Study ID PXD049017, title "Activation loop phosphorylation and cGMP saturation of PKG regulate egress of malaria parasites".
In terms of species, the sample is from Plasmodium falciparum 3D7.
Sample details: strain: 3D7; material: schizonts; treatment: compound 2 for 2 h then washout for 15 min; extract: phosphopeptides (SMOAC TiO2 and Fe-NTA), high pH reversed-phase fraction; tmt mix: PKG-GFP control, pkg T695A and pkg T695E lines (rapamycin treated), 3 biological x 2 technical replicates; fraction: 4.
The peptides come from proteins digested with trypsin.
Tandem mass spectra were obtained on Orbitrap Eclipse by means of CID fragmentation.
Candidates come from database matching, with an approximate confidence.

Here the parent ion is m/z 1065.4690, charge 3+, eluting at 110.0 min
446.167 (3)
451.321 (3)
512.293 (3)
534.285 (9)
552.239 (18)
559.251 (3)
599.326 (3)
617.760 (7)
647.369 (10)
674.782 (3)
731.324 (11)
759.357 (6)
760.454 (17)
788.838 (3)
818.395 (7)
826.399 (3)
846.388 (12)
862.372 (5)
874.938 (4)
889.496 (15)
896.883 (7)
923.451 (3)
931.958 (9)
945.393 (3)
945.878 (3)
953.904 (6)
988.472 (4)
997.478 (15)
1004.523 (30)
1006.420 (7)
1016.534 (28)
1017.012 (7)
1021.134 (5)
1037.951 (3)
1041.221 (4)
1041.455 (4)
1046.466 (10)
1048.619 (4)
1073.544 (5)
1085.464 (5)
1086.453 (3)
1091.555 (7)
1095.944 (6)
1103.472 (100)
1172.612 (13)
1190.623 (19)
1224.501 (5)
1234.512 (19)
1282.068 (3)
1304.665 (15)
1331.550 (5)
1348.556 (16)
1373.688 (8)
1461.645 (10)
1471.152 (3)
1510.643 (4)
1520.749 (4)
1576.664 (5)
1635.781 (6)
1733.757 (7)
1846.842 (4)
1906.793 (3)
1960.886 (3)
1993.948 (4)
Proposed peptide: [+304.2071]-NDLLEDSVNS[+79.9663]FDLNMPC[+57.0215]SC[+57.0215]SSHLR (99%)
Calculated monoisotopic mass: 3193.3840 Da
Precursor mass error: +0.4 ppm
Matched intensity: 77%
Bond coverage: 20 of 23
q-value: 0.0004
Organism: Plasmodium falciparum
Measured neutral mass: 3193.385 Da
Marked peaks: 512.293: y4; 599.326: y5 +S; 759.357: y6 +C[+57.0215]; 846.388: y7 +S; 1006.420: y8 +C[+57.0215]; 1103.472: y9 +P; 552.239: y9++; 1234.512: y10 +M; 617.760: y10++; 1348.556: y11 +N; 674.782: y11++; 1461.645: y12 +L; 731.324: y12++; 1576.664: y13 +D; 788.838: y13++; 862.372: y14++ +F; 945.878: y15++ +S[+79.9663]; 1095.944: y18++ +SVN; 534.285: b2 +[+304.2071]-ND; 647.369: b3 +L; 760.454: b4 +L; 889.496: b5 +E; 1004.523: b6 +D; 1091.555: b7 +S; 1190.623: b8 +V; 1304.665: b9 +N; 1733.757: b12 +S[+79.9663]FD; 1846.842: b13 +L; 1960.886: b14 +N; 1510.643: b23++; 1085.464: y9-H2O; 1086.453: y9-NH3; 896.883: y15-H3PO4++; 1906.793: y16-H3PO4; 953.904: y16-H3PO4++; 1282.068: y22-H3PO4++; 1073.544: b7-H2O; 1172.612: b8-H2O; 1373.688: b10-H3PO4; 1520.749: b11-H3PO4; 1635.781: b12-H3PO4; 1993.948: b15-H3PO4